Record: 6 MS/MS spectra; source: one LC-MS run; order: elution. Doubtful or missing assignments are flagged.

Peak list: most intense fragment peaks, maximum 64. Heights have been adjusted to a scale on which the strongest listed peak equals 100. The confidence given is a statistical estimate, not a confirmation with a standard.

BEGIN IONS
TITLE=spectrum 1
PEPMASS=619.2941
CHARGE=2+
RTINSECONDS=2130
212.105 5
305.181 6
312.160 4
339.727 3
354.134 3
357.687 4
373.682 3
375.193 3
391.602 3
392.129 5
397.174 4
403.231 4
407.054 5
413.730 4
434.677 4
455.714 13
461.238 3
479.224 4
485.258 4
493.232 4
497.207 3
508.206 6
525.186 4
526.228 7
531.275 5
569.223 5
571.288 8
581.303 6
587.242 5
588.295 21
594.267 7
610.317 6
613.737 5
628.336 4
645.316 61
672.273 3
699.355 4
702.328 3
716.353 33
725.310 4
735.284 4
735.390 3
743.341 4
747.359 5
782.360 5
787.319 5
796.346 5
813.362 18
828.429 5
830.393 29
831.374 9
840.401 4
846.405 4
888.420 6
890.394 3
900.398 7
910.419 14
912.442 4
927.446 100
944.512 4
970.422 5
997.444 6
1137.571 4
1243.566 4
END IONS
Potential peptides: unassigned
Observed mass: 1236.574 Da

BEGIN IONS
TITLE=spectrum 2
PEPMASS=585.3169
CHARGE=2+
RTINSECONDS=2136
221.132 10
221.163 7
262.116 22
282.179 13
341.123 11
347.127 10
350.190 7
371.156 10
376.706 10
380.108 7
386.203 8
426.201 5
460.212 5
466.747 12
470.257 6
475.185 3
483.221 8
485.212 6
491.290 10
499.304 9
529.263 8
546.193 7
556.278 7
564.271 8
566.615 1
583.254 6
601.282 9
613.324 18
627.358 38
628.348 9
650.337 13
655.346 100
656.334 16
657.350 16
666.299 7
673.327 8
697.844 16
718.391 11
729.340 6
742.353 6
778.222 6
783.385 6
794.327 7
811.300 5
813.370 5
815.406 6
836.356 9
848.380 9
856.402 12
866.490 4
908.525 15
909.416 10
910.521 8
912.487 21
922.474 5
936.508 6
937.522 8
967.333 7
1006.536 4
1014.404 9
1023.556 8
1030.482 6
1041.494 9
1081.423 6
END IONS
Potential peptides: no peptide assigned
Observed mass: 1168.619 Da

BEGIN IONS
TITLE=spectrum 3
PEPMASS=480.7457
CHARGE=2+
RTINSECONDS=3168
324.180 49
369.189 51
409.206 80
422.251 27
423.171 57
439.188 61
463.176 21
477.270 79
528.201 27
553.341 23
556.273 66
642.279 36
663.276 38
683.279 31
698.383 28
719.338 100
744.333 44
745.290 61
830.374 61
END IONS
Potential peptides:
1. LQYFFDK 80%
2. another sequence or form 20%
Observed mass: 959.477 Da
Explained peaks: {"719.338": "y5", "409.206": "y3", "556.273": "y4", "830.374": "y6-NH3"}

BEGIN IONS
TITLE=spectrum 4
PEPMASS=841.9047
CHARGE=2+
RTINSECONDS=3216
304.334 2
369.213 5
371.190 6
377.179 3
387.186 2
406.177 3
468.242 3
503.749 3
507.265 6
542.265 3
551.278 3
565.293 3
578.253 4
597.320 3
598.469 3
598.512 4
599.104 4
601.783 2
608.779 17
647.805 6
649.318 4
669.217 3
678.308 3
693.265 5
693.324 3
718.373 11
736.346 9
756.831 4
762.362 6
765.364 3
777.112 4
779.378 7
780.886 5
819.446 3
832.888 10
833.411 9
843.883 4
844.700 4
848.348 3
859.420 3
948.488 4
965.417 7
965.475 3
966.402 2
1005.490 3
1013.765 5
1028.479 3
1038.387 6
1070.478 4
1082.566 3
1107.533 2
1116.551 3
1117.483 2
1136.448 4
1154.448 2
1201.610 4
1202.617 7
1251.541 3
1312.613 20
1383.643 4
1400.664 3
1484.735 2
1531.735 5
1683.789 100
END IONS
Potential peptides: unknown
Observed mass: 1681.795 Da

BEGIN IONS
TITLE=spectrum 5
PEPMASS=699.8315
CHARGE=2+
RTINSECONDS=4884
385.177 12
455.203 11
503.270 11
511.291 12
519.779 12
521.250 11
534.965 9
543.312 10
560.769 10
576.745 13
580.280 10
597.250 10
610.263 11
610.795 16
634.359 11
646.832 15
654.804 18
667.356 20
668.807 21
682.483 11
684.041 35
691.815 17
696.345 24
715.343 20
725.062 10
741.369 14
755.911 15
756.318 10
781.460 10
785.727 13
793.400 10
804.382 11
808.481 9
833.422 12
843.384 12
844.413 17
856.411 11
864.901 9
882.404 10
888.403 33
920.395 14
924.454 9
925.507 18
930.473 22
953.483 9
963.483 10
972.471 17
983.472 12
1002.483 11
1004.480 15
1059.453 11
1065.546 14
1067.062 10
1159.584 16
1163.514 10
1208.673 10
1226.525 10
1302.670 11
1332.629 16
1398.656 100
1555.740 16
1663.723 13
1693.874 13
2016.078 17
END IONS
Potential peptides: unknown
Observed mass: 1397.648 Da

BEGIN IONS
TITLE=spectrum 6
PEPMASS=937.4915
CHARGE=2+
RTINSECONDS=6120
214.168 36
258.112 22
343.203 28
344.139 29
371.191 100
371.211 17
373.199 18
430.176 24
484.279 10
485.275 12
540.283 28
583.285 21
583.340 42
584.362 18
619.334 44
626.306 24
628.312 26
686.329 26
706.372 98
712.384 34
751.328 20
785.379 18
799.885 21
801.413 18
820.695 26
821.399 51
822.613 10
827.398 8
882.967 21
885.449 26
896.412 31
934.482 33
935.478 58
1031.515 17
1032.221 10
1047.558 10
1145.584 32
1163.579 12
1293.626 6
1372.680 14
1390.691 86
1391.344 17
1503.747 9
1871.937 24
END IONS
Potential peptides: not identified
Observed mass: 1872.968 Da

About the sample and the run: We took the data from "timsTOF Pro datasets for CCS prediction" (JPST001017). The origin of the sample is Escherichia coli. Tryptic digest of Escherichia coli proteins was fractionated by strong cation exchange (SCX) StageTips and measured on a trapped ion mobility instrument. The data serve to test a model that predicts peptide collision cross section (CCS) values. Recorded for this sample: run type: fraction series; extract: tryptic digest, SCX StageTip fractionation; fraction: SCX fraction 1. The proteins had been digested by trypsin. Run on timsTOF Pro.